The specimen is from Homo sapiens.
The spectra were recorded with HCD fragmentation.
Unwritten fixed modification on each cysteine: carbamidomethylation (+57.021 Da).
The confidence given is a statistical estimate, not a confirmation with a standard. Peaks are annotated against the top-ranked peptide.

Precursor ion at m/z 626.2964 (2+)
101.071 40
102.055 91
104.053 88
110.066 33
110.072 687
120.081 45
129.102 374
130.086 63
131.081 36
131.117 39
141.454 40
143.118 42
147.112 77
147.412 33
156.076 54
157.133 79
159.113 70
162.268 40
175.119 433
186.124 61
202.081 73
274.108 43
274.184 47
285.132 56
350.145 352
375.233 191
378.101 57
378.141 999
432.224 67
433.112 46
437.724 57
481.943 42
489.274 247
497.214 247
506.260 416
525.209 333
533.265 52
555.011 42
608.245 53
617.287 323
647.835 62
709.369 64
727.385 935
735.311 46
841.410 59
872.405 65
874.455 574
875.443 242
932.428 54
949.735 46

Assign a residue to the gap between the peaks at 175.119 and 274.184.
Peak-to-peak difference 99.065; matches valine (V), residue mass 99.068.

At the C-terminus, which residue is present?
R, arginine.

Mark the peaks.
y1 +R 175.119
y2 +V 274.184
y3 +T 375.233
y4 +N 489.274
y6 +TH 727.385
y7 +F 874.455
y7^2+ 437.724
y8^2+ +H 506.260
b3 +[Gln->pyro-Glu]-QEH 378.141
b4 +F 525.209
y6-H2O 709.369
b5-H2O 608.245
a3 350.145
a4 497.214
precursor-H2O^2+ 617.287
int(HF) 285.132
immonium Q 101.071
immonium E 102.055
immonium H 110.072
immonium F 120.081

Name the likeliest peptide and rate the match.
[Gln->pyro-Glu]-QEHFTHNTVR (prob. 0.99)

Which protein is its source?
Protein phosphatase 3 catalytic subunit alpha (PPP3CA, Q08209), residues 245 to 254.

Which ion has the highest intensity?
For m/z 378.141, the assignment is b3: the first 3 residues (QEH), charge 1+.